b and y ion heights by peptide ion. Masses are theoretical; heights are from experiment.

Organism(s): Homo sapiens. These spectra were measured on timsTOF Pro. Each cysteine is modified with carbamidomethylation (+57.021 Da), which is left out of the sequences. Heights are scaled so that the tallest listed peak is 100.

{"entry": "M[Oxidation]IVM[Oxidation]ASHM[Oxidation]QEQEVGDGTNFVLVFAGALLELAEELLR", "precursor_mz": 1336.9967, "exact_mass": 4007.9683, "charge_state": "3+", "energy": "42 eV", "Mz": [530.330, 659.372, 810.347, 843.493, 972.536, 1077.450, 1085.620, 1126.985, 1183.527, 1233.061, 1306.595, 1326.763, 1342.114, 1463.596], "ab": [59.9, 60.6, 100.0, 40.9, 53.0, 47.7, 52.3, 82.6, 43.2, 52.3, 87.9, 54.5, 75.0, 45.5], "label": ["y(4)", "y(5)", "b(14)²⁺", "y(7)", "y(8)", "b(9)", "y(9)", "b(20)²⁺", "b(21)²⁺", "b(22)²⁺", "b(23)²⁺", "y(12)", "b(24)²⁺", "b(12)"]}

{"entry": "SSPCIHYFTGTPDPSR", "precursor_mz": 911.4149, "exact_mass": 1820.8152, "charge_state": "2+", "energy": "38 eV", "Mz": [359.204, 432.155, 545.239, 571.283, 729.353, 830.400, 845.361, 977.469, 1463.626], "ab": [100.0, 37.1, 34.7, 64.8, 16.4, 47.4, 49.8, 30.5, 11.3], "label": ["y(3)", "b(4)", "b(5)", "y(5)", "y(7)", "y(8)", "b(7)", "y(9)", "b(13)"]}

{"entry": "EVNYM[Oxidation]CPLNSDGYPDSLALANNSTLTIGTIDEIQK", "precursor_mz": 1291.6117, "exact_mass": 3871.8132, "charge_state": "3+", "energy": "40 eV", "Mz": [745.409, 813.291, 859.452, 903.478, 1023.427, 1117.610, 1157.610], "ab": [67.4, 12.0, 70.7, 62.0, 75.0, 32.6, 100.0], "label": ["y(6)", "b(6)", "y(16)²⁺", "y(8)", "b(8)", "y(10)", "y(22)²⁺"]}

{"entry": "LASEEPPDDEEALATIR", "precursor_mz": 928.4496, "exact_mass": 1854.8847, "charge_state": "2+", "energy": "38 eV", "Mz": [288.203, 389.251, 401.203, 460.288, 530.246, 573.372, 627.298, 644.409, 724.351, 773.452, 839.378, 902.494, 954.405, 1017.521, 1083.448, 1229.601, 1326.654, 1455.696, 1467.649, 1584.739], "ab": [37.5, 97.9, 66.0, 56.9, 71.5, 28.5, 46.5, 53.5, 33.3, 49.3, 57.6, 74.3, 26.4, 70.1, 45.8, 59.7, 100.0, 93.1, 35.4, 40.3], "label": ["y(2)", "y(3)", "b(4)", "y(4)", "b(5)", "y(5)", "b(6)", "y(6)", "b(7)", "y(7)", "b(8)", "y(8)", "b(9)", "y(9)", "b(10)", "y(11)", "y(12)", "y(13)", "b(14)", "y(14)"]}

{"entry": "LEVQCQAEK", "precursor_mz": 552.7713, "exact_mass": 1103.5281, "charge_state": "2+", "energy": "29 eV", "Mz": [243.134, 347.193, 635.282, 763.340, 862.409], "ab": [84.8, 100.0, 44.1, 57.2, 86.9], "label": ["b(2)", "y(3)", "y(5)", "y(6)", "y(7)"]}

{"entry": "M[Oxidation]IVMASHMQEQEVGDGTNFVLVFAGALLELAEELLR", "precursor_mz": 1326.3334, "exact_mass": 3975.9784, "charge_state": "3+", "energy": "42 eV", "Mz": [288.203, 401.287, 530.330, 659.372, 730.409, 765.841, 772.938, 786.364, 822.472, 843.493, 851.865, 879.014, 917.404, 928.548, 930.900, 972.536, 987.921, 1002.082, 1045.463, 1061.456, 1085.620, 1110.990, 1167.532, 1174.505, 1198.704, 1217.066, 1224.163, 1269.741, 1273.697, 1290.600, 1326.119, 1326.763, 1354.630, 1390.148, 1397.800, 1402.247, 1446.690, 1503.232, 1530.675, 1544.868], "ab": [49.2, 40.6, 17.3, 79.0, 100.0, 34.1, 14.2, 3.1, 41.5, 30.6, 40.6, 24.5, 26.9, 57.6, 30.3, 52.0, 22.6, 13.0, 21.4, 19.8, 37.5, 46.8, 35.6, 3.1, 9.9, 19.5, 20.4, 38.4, 21.1, 20.7, 28.8, 10.2, 27.2, 22.6, 18.3, 25.1, 8.7, 17.3, 14.9, 20.7], "label": ["y(2)", "y(3)", "y(4)", "y(5)", "y(6)", "b(13)²⁺", "y(14)²⁺", "b(7)", "y(15)²⁺", "y(7)", "b(15)²⁺", "y(16)²⁺", "b(8)", "y(17)²⁺", "b(17)²⁺", "y(8)", "b(18)²⁺", "y(18)²⁺", "b(9)", "b(19)²⁺", "y(9)", "b(20)²⁺", "b(21)²⁺", "b(10)", "y(10)", "b(22)²⁺", "y(23)²⁺", "y(11)", "y(24)²⁺", "b(23)²⁺", "b(24)²⁺", "y(12)", "b(25)²⁺", "b(26)²⁺", "y(13)", "y(26)²⁺", "b(27)²⁺", "b(28)²⁺", "b(13)", "y(14)"]}

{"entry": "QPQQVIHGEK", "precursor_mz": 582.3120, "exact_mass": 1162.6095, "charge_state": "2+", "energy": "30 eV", "Mz": [333.177, 354.177, 470.236, 581.304, 583.320, 682.388, 694.388, 810.447, 938.505, 1017.511], "ab": [74.0, 50.7, 100.0, 48.7, 64.6, 16.0, 62.0, 50.7, 50.0, 62.6], "label": ["y(3)", "b(3)", "y(4)", "b(5)", "y(5)", "y(6)", "b(6)", "y(7)", "y(8)", "b(9)"]}

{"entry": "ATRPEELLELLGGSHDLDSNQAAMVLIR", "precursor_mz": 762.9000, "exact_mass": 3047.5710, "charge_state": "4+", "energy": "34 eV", "Mz": [288.203, 342.669, 399.211, 401.287, 451.268, 455.753, 500.355, 520.275, 576.817, 631.396, 633.359, 661.869, 684.331, 690.380, 702.433, 773.470, 791.904, 797.415, 859.939, 863.931, 892.441, 901.529, 910.499, 916.481, 948.983, 973.995, 1005.525, 1015.572, 1017.511, 1039.542, 1070.047, 1074.532, 1126.589, 1138.561, 1152.626, 1217.631, 1265.710, 1324.653], "ab": [16.6, 45.5, 29.2, 31.8, 35.4, 50.0, 32.5, 100.0, 39.9, 41.2, 42.5, 42.8, 47.4, 13.0, 87.6, 62.6, 25.3, 57.8, 23.4, 7.1, 34.1, 23.0, 23.4, 27.3, 26.3, 15.9, 11.4, 12.0, 32.5, 87.4, 25.3, 45.1, 40.6, 28.2, 36.4, 12.7, 2.9, 28.2], "label": ["y(2)", "b(6)²⁺", "b(7)²⁺", "y(3)", "y(8)²⁺", "b(8)²⁺", "y(4)", "b(9)²⁺", "b(10)²⁺", "y(5)", "b(11)²⁺", "b(12)²⁺", "b(6)", "b(13)²⁺", "y(6)", "y(7)", "y(14)²⁺", "b(7)", "b(16)²⁺", "y(16)²⁺", "y(17)²⁺", "y(8)", "b(8)", "b(17)²⁺", "y(18)²⁺", "b(18)²⁺", "y(19)²⁺", "y(9)", "b(19)²⁺", "b(9)", "y(20)²⁺", "b(20)²⁺", "y(21)²⁺", "b(21)²⁺", "b(10)", "y(11)", "b(11)", "b(25)²⁺"]}

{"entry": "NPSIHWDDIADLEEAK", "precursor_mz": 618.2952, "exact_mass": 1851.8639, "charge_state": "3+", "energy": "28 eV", "Mz": [212.103, 476.235, 549.278, 589.319, 689.325, 704.346, 775.383, 777.875, 1304.600], "ab": [100.0, 80.4, 58.9, 36.6, 62.5, 51.8, 72.3, 58.1, 33.9], "label": ["b(2)", "y(4)", "b(5)", "y(5)", "b(12)²⁺", "y(6)", "y(7)", "y(13)²⁺", "y(11)"]}

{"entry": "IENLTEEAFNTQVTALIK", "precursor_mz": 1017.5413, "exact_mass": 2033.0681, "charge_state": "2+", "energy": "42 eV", "Mz": [243.134, 260.197, 357.177, 373.281, 444.318, 470.261, 545.366, 571.309, 644.434, 700.351, 772.493, 829.394, 873.540, 900.431, 987.583, 1047.499, 1134.652, 1161.542, 1205.689, 1334.731, 1463.774, 1564.822], "ab": [27.1, 100.0, 52.9, 27.1, 37.1, 65.3, 59.4, 27.1, 80.0, 39.4, 74.7, 28.2, 17.7, 80.0, 48.2, 38.8, 22.9, 56.5, 29.4, 61.8, 16.5, 35.3], "label": ["b(2)", "y(2)", "b(3)", "y(3)", "y(4)", "b(4)", "y(5)", "b(5)", "y(6)", "b(6)", "y(7)", "b(7)", "y(8)", "b(8)", "y(9)", "b(9)", "y(10)", "b(10)", "y(11)", "y(12)", "y(13)", "y(14)"]}

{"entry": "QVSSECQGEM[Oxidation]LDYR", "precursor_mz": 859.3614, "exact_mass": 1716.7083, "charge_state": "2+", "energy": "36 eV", "Mz": [338.182, 453.209, 819.330, 899.393, 1187.482], "ab": [69.9, 100.0, 58.3, 66.0, 37.9], "label": ["y(2)", "y(3)", "b(7)", "y(7)", "y(9)"]}

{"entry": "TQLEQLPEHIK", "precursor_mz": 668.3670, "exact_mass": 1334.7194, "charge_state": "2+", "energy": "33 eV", "Mz": [230.114, 343.198, 397.256, 472.240, 526.298, 600.299, 623.351, 713.383, 736.435, 810.436, 864.494, 993.536, 1076.537, 1106.620, 1189.621], "ab": [66.5, 100.0, 52.8, 43.7, 36.5, 49.2, 85.3, 41.1, 39.6, 12.2, 50.2, 4.6, 18.8, 69.0, 10.2], "label": ["b(2)", "b(3)", "y(3)", "b(4)", "y(4)", "b(5)", "y(5)", "b(6)", "y(6)", "b(7)", "y(7)", "y(8)", "b(9)", "y(9)", "b(10)"]}